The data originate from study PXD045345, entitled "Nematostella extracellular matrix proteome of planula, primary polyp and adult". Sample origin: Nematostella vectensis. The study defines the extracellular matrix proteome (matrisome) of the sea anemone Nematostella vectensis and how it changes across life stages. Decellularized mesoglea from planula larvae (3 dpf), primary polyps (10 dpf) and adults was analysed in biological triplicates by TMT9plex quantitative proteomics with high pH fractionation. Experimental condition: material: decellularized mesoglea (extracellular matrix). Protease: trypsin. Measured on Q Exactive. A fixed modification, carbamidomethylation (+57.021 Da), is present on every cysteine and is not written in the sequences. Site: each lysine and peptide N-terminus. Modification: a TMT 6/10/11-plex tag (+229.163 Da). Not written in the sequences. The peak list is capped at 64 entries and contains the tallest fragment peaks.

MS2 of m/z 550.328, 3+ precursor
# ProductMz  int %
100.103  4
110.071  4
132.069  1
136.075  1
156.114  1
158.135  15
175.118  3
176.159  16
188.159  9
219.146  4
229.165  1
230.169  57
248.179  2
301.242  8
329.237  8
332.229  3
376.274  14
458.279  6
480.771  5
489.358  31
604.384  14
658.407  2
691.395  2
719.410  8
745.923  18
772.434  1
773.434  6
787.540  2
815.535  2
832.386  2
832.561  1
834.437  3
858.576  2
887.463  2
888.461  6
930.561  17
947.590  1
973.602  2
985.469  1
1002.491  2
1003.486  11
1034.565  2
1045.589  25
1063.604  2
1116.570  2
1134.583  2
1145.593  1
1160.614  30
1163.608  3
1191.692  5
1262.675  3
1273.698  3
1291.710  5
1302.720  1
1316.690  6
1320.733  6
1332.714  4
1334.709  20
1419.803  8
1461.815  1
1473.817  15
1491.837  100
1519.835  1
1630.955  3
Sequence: VEKDDDLK
Reliability: 99%
Chemical formula: C64[13C]12H128N13[15N]3O23 | Calculated mass: 1647.9652 Da | Intensity explained: 44% | Bonds covered: 7 of 7 | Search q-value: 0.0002 | Measured neutral mass: 1647.962 Da
Fragment annotation: 230.169 intact tag | 301.242 a(1) | 329.237 b(1) | 376.274 y(1) | 458.279 b(2) | 489.358 y(2) | 604.384 y(3) | 719.410 y(4) | 787.540 a(3) | 815.535 b(3) | 834.437 y(5) | 930.561 b(4) | 1045.589 b(5) | 1160.614 b(6) | 1191.692 y(6) | 1273.698 b(7) | 1302.720 y(7)-H2O | 1320.733 y(7)